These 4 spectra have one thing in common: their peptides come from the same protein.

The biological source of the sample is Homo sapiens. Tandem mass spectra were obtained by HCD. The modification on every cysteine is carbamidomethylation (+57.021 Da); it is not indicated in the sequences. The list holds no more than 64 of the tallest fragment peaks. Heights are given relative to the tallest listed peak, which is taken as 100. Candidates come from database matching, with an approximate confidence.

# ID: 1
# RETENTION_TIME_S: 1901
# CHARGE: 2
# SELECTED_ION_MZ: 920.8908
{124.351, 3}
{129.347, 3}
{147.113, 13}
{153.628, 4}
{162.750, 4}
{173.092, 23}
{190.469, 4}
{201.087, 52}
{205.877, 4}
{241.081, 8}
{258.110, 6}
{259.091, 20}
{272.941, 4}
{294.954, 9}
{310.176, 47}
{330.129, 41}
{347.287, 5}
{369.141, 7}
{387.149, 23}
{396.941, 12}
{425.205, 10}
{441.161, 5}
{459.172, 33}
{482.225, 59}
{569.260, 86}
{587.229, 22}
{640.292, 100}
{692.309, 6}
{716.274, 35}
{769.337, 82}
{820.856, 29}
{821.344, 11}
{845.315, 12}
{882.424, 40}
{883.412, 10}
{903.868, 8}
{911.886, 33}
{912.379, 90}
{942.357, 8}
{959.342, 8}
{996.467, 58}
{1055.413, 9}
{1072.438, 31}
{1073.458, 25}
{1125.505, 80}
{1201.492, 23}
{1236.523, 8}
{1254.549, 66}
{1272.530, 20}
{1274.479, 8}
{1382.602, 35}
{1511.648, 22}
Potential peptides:
- AEEEQEENLEASGDYK, probability 99%
Marked peaks: 147.113 [y1]; 173.092 [a2]; 201.087 [b2]; 241.081 [internal EE-H2O]; 258.110 [internal EQ]; 259.091 [internal EE]; 310.176 [y2]; 330.129 [b3]; 369.141 [internal EEQ-H2O]; 387.149 [internal EEQ]; 425.205 [y3]; 441.161 [b4-H2O]; 459.172 [b4]; 482.225 [y4]; 569.260 [y5]; 587.229 [b5]; 640.292 [y6]; 716.274 [b6]; 769.337 [y7]; 820.856 [y14²⁺]; 845.315 [b7]; 882.424 [y8]; 911.886 [parent-H2O²⁺]; 912.379 [parent-NH3²⁺]; 996.467 [y9]; 1055.413 [b9-NH3]; 1072.438 [b9]; 1125.505 [y10]; 1201.492 [b10]; 1236.523 [y11-H2O]; 1254.549 [y11]; 1272.530 [b11]; 1382.602 [y12]; 1511.648 [y13]

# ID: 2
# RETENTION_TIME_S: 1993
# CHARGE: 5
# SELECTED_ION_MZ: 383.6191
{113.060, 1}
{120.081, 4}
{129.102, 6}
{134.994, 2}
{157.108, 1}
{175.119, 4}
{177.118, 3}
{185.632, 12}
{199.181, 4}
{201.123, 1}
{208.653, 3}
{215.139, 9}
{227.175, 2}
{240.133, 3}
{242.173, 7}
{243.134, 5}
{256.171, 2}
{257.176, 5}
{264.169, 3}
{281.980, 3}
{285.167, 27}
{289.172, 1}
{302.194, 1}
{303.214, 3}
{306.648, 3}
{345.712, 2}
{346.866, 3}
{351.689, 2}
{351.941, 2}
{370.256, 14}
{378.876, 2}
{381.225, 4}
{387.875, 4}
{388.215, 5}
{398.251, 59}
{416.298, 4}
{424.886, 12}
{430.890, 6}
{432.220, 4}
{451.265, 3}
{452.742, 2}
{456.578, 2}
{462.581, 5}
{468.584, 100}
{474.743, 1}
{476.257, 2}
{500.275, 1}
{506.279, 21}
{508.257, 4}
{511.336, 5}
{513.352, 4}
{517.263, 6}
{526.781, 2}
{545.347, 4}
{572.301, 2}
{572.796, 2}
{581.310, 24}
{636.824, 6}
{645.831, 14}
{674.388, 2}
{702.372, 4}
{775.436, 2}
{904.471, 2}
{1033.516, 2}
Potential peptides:
- RQIILEKEETEELKR, probability 99%
Marked peaks: 157.108 [y1-H2O]; 175.119 [y1]; 199.181 [internal II-CO]; 208.653 [y3²⁺]; 215.139 [internal LE-CO]; 227.175 [internal II]; 243.134 [internal LE]; 256.171 [b4²⁺]; 264.169 [y4-H2O²⁺]; 285.167 [b2]; 303.214 [y2]; 370.256 [a3]; 381.225 [b3-NH3]; 387.875 [y9³⁺]; 388.215 [y6²⁺]; 398.251 [b3]; 416.298 [y3]; 430.890 [y10³⁺]; 452.742 [y7²⁺]; 468.584 [y11³⁺]; 500.275 [internal LEKE]; 506.279 [y12³⁺]; 508.257 [y8-H2O²⁺]; 511.336 [b4]; 517.263 [y8²⁺]; 545.347 [y4]; 572.301 [y9-H2O²⁺]; 572.796 [y9-NH3²⁺]; 581.310 [y9²⁺]; 636.824 [y10-H2O²⁺]; 645.831 [y10²⁺]; 674.388 [y5]; 702.372 [y11²⁺]; 775.436 [y6]; 904.471 [y7]; 1033.516 [y8]

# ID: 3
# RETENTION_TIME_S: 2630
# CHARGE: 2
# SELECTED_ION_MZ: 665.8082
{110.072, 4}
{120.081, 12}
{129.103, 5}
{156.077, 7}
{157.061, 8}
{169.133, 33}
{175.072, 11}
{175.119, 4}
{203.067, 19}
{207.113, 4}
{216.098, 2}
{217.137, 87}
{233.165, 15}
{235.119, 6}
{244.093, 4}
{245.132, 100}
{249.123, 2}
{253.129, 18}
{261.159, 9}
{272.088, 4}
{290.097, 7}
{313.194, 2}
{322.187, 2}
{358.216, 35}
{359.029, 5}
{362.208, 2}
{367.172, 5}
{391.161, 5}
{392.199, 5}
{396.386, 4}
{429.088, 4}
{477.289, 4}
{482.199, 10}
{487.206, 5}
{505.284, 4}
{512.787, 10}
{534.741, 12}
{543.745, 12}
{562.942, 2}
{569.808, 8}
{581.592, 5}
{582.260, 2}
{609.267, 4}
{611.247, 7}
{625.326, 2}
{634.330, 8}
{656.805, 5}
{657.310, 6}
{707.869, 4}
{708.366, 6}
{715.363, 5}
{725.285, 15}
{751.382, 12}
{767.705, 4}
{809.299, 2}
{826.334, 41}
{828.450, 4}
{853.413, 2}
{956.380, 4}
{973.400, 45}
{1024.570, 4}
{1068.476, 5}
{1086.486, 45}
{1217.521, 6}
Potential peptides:
- IMLFTNEDNPH, probability 99%
Marked peaks: 110.072 [imm(H)]; 120.081 [imm(F)]; 156.077 [y1]; 216.098 [internal TN]; 217.137 [a2]; 233.165 [internal LF-CO]; 235.119 [y2-H2O]; 244.093 [internal NE]; 245.132 [b2]; 249.123 [internal FT]; 253.129 [y2]; 261.159 [internal LF]; 358.216 [b3]; 362.208 [internal LFT]; 367.172 [y3]; 392.199 [internal MLF]; 477.289 [a4]; 482.199 [y4]; 487.206 [y8²⁺]; 505.284 [b4]; 534.741 [y9-H2O²⁺]; 543.745 [y9²⁺]; 609.267 [y10²⁺]; 611.247 [y5]; 656.805 [parent-H2O²⁺]; 657.310 [parent-H2O²⁺ isotope]; 725.285 [y6]; 809.299 [y7-NH3]; 826.334 [y7]; 956.380 [y8-NH3]; 973.400 [y8]; 1068.476 [y9-H2O]; 1086.486 [y9]; 1217.521 [y10]

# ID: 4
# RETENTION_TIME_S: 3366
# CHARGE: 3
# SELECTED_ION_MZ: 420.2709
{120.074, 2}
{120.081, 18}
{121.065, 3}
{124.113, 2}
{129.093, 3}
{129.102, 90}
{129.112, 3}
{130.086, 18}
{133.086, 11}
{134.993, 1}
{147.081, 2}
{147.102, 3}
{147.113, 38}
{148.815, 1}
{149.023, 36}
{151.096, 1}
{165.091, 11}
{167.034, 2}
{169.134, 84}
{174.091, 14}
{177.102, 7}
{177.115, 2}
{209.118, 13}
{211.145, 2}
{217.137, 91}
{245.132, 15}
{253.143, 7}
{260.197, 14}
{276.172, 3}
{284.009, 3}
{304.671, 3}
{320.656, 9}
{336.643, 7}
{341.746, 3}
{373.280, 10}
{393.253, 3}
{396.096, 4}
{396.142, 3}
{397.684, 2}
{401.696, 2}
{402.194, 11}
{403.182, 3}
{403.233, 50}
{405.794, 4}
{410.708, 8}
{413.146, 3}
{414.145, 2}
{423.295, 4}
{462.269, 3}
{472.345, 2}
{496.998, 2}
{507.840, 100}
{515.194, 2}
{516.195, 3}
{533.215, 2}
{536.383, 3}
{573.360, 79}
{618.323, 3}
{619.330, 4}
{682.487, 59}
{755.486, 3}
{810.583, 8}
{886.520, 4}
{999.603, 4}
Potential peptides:
- LMGFKPLVLLK, probability 99%
Marked peaks: 120.081 [imm(F)]; 129.102 [y1-H2O]; 130.086 [y1-NH3]; 147.113 [y1]; 211.145 [internal PL]; 217.137 [a2]; 245.132 [b2]; 260.197 [y2]; 276.172 [internal FK]; 341.746 [y6²⁺]; 373.280 [y3]; 405.794 [y7²⁺]; 423.295 [internal PLVL]; 472.345 [y4]; 507.840 [y9²⁺]; 536.383 [internal PLVLL]; 573.360 [y10²⁺]; 682.487 [y6]; 810.583 [y7]; 886.520 [b8]; 999.603 [b9]

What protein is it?
X-ray repair cross-complementing protein 6 (XRCC6, P12956).

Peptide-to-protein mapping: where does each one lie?
AEEEQEENLEASGDYK (16-31), IMLFTNEDNPH (166-176), RQIILEKEETEELKR (325-339), LMGFKPLVLLK (347-357).

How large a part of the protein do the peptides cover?
9% of the protein: 53 of 609 residues.